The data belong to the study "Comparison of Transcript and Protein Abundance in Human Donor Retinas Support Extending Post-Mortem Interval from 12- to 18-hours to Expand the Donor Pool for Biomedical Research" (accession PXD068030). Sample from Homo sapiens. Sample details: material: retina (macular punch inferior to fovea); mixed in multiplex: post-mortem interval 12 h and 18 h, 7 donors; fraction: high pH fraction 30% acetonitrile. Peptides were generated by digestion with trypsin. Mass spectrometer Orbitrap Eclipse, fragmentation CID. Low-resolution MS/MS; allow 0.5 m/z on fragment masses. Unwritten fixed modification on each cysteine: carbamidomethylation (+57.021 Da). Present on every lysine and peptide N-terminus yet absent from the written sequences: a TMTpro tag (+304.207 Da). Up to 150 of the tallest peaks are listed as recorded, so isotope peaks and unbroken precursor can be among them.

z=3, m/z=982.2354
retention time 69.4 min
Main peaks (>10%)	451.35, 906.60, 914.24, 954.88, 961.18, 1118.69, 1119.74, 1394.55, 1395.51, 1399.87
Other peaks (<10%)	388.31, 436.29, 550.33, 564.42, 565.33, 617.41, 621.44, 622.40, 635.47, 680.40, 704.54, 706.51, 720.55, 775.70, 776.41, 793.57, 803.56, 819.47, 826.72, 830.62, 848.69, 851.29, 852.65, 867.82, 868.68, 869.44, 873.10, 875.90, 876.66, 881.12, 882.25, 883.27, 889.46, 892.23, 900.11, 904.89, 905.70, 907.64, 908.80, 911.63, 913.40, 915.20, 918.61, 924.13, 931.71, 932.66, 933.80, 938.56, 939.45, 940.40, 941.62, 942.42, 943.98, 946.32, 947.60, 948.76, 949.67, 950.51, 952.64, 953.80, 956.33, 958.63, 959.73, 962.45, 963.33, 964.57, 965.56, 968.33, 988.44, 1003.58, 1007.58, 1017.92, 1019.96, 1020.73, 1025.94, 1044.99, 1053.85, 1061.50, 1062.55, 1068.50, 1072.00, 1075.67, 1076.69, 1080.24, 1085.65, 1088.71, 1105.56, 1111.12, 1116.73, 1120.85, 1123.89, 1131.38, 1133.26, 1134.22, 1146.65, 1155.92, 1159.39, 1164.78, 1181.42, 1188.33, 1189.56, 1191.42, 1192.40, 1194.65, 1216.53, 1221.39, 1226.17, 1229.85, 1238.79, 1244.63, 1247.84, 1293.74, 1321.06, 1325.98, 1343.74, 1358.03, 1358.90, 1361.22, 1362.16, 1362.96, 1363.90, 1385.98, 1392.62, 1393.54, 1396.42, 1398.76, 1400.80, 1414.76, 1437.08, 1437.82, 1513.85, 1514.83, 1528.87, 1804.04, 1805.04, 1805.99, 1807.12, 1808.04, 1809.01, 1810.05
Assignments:
y1: 451.35
y2: 564.42
y3: 635.47
y5: 793.57
y6: 906.60
y8: 1118.69
y16^2: 1164.78
b4: 704.54
b5: 803.56
b6: 932.66
b8: 1194.65
b9: 1293.74
b10: 1394.55
b11^2: 914.24
y6 M+1: 907.64
y8 M+1: 1119.74
Candidate: AQISVEM(+15.99)DVTKPDLSAALK
Assignment confidence: 99%
Modifications: oxidation on M7; Calculated monoisotopic mass: 2943.6772 Da; Matched intensity: 18%; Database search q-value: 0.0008; From protein: Neurofilament light polypeptide (NEFL, P07196); Position in protein: 241-259; Organism: Homo sapiens; Measured neutral mass: 2943.684 Da; Order not shown by the fragments: A1-I3, M7-D8, P12-D13, S15-A16